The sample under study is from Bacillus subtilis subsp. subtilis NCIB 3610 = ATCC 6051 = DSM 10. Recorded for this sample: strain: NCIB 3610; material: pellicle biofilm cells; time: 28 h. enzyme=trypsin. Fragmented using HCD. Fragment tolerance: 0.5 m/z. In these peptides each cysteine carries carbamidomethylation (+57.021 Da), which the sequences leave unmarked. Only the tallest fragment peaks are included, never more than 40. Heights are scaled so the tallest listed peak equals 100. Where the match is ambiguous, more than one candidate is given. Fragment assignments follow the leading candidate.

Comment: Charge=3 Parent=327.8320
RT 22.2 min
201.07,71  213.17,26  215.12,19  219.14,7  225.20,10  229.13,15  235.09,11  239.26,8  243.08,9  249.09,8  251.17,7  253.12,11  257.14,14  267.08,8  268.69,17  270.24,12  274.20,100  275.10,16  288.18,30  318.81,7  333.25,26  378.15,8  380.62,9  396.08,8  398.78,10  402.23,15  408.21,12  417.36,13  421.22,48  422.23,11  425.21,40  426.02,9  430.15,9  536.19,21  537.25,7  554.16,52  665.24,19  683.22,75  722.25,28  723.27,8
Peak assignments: {"274.20": "y2", "421.22": "y3", "536.19": "y4", "268.69": "y4++", "665.24": "y5", "333.25": "y5++", "722.25": "y6", "243.08": "b2-NH3", "422.23": "y3 13C", "537.25": "y4 13C", "723.27": "y6 13C"}
Candidates:
  MKGEDFVR, confident, 99%
Modified residues: none
Molecular formula: C42H68N12O13S
Monoisotopic mass: 980.4750 Da
Mass error: -0.8 ppm
Share of listed intensity explained: 35%
Bonds covered: 5 of 7
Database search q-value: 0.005
Protein match: Methionyl-tRNA formyltransferase (fmt, P94463)
Residues: 293-300
Observed mass: 980.474 Da